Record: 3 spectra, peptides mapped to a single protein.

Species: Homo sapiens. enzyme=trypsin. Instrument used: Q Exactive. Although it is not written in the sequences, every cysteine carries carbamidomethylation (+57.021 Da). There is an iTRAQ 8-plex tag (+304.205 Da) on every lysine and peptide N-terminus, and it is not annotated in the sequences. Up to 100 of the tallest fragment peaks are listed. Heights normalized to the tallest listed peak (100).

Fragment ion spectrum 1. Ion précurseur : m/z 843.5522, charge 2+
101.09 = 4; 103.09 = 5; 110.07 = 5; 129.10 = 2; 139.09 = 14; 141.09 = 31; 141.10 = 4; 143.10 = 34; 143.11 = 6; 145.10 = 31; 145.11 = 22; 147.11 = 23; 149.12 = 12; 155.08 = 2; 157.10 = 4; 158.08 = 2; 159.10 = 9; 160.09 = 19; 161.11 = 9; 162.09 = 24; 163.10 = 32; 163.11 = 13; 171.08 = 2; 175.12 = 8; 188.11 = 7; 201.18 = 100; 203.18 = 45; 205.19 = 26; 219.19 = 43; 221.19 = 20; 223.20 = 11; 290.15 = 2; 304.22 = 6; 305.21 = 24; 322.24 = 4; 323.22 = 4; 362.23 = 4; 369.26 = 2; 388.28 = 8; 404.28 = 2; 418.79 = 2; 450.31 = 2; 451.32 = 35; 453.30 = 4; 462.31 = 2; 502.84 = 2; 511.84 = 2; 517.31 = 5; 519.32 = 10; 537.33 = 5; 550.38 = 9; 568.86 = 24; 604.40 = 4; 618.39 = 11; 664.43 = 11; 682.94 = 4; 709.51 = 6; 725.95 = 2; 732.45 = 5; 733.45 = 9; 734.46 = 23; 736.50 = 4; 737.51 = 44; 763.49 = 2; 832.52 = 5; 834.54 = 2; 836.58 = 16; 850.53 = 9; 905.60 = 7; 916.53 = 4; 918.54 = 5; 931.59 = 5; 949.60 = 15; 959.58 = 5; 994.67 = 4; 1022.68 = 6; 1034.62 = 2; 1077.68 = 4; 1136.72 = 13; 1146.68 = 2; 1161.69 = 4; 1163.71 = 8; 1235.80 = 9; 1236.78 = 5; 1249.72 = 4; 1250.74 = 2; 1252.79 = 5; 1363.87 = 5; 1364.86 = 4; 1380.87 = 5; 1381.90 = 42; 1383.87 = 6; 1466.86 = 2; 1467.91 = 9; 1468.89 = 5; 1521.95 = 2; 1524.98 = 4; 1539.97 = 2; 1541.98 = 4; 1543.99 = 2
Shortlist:
1. KVSVNVK | 0.99
Fragment annotation: cleaved tag 305.21, y1 451.32, b4-H2O²⁺ 502.84, b4²⁺ 511.84, y2 550.38, b5²⁺ 568.86, b6²⁺ 618.39, y3 664.43, a1 709.51, b1 737.51, y4 763.49, y5-H2O 832.52, precursor-H2O²⁺ 834.54, b2 836.58, y5 850.53, b3-H2O 905.60, y6-H2O 931.59, y6 949.60, b4 1022.68, b5 1136.72, b6 1235.80

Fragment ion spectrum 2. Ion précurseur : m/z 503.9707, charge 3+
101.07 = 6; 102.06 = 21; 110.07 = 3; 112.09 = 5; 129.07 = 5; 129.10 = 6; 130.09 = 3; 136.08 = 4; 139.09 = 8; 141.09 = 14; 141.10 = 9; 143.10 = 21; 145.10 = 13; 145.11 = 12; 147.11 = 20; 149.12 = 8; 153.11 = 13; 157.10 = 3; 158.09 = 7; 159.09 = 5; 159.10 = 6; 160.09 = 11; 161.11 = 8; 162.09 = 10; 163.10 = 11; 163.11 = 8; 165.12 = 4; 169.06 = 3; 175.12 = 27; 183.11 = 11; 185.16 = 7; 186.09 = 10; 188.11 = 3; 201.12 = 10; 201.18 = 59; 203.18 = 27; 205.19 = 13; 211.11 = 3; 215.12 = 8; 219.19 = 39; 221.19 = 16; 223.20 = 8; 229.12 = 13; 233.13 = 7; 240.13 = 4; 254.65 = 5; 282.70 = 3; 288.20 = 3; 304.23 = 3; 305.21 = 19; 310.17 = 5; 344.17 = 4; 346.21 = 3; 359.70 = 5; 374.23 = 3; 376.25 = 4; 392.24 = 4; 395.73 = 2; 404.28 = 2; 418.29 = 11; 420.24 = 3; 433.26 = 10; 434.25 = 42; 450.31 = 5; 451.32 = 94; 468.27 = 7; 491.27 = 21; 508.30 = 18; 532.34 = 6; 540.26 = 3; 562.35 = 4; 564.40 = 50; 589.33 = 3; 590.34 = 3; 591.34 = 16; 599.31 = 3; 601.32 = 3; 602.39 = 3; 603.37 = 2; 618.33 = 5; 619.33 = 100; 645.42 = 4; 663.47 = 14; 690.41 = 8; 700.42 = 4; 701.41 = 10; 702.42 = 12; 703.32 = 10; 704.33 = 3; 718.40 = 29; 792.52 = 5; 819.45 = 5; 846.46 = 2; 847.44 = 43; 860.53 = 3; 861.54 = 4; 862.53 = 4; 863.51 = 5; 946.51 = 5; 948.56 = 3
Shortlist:
1. EGQVEVLK | 0.99
Fragment annotation: imm(Q) 101.07, imm(E) 102.06, y2²⁺ 282.70, cleaved tag 305.21, b1 434.25, y1 451.32, b2 491.27, y2 564.40, a3 591.34, b3-H2O 601.32, b3 619.33, y3 663.47, a4 690.41, b4 718.40, a5 819.45, b5 847.44, b6 946.51

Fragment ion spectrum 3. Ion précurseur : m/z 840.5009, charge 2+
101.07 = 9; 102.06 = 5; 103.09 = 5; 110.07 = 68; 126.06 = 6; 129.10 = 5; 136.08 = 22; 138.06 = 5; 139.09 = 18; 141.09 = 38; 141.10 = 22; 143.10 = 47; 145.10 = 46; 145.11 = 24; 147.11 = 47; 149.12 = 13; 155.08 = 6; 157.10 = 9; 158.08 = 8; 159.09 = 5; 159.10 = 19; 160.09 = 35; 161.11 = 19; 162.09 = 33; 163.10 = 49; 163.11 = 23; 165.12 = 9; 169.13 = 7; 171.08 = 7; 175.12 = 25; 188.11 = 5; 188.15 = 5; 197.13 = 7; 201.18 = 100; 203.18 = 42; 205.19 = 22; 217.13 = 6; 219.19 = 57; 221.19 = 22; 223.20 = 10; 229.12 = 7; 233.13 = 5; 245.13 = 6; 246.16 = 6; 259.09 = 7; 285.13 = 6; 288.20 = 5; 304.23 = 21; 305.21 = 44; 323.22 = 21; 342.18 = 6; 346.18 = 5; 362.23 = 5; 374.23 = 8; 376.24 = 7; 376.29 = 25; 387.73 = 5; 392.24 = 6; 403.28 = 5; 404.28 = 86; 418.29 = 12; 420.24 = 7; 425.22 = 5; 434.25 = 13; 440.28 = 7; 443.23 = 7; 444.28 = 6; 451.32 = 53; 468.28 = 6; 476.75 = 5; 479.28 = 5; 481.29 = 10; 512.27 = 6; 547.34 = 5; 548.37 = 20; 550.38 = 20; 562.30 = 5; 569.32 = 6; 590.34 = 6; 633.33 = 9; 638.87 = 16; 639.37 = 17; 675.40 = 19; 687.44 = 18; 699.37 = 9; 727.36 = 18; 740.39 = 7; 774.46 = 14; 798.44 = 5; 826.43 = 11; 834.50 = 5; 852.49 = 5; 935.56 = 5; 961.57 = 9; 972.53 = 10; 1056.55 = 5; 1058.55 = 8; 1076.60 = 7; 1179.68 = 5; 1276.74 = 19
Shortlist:
1. VPPFTFHVK | 0.99
Fragment annotation: imm(H) 110.07, cleaved tag 305.21, PPF internal 342.18, PFT internal 346.18, a1 376.29, b1 404.28, PPFT internal 443.23, y1 451.32, y5²⁺ 468.28, y2 550.38, y7²⁺ 590.34, y8²⁺ 638.87, y8²⁺ isotope 639.37, y3 687.44, PPFTFH internal 727.36, y4 834.50, y5 935.56, y7 1179.68, y8 1276.74

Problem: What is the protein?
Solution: Caveolae-associated protein 1 (CAVIN1, Q6NZI2).

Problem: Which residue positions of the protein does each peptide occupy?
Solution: KVSVNVK (116-122), VPPFTFHVK (318-326), EGQVEVLK (330-337).

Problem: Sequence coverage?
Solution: 24 of 390 residues (6%).